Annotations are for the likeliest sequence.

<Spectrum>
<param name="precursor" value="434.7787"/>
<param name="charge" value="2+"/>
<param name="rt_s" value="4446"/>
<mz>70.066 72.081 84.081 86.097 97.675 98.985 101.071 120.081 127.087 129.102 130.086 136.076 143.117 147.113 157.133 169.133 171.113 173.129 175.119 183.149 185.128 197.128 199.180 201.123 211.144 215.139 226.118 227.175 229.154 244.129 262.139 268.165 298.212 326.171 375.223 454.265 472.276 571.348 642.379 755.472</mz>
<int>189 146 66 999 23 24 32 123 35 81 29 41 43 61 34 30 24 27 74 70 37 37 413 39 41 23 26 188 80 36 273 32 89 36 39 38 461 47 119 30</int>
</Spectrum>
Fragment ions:
y1+ +K 147.113
y2+ +D 262.139
y3+ +I 375.223
y4+ +P 472.276
y5+ +V 571.348
y6+ +A 642.379
y7+ +L 755.472
b2+ +LL 227.175
b3+ +A 298.212
y1-H2O+ 129.102
y1-NH3+ 130.086
y2-H2O+ 244.129
y4-H2O+ 454.265
a2+ 199.180
internal-AV-CO 143.117
internal-LA-CO 157.133
internal-VP-CO 169.133
internal-AV 171.113
internal-PI-CO 183.149
internal-LA 185.128
internal-VP 197.128
internal-PI 211.144
internal-AVP 268.165
internal-PID 326.171
Imm-P 70.066
Imm-V 72.081
Imm-K-NH3 84.081
Imm-L/I 86.097
ID: LLAVPIDK, secure, 99%
Modified residues: none
Theoretical neutral mass: 867.5430 Da
Explained intensity: 87%
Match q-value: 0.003
Neutral mass: 867.543 Da
Residues whose order the peaks leave open: none

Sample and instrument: The digesting enzyme was trypsin. Spectra from Q Exactive Plus, fragmentation method HCD.